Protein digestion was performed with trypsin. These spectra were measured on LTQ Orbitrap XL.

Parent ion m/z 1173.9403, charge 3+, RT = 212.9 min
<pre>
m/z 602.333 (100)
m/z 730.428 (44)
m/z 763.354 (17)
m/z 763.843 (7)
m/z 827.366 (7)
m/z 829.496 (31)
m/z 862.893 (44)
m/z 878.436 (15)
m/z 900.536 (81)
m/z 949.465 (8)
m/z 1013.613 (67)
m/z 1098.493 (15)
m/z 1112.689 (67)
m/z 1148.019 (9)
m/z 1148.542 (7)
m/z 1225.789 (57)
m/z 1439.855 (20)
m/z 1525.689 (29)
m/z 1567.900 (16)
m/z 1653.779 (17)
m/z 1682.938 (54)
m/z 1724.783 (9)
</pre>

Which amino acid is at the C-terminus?
Lysine (K).

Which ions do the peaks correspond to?
602.333  y5
730.428  y6 +K
829.496  y7 +V
900.536  y8 +A
1013.613  y9 +L
1112.689  y10 +V
1225.789  y11 +I
1439.855  y13 +DV
1567.900  y15 +GA
1682.938  y16 +D
878.436  b8
949.465  b9 +A
1525.689  b14
763.354  b14^2
1653.779  b15 +Q
827.366  b15^2
1724.783  b16 +A
862.893  b16^2
1098.493  b21^2
1148.019  b22^2 +V

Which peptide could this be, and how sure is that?
IQAEHGIEAFEDNAQAIDGADVIVLAVKPQVMK (0.99)

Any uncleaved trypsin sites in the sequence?
Missed cleavages: none.

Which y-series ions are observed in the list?
y5, y6, y7, y8, y9, y10, y11, y13, y15 and y16.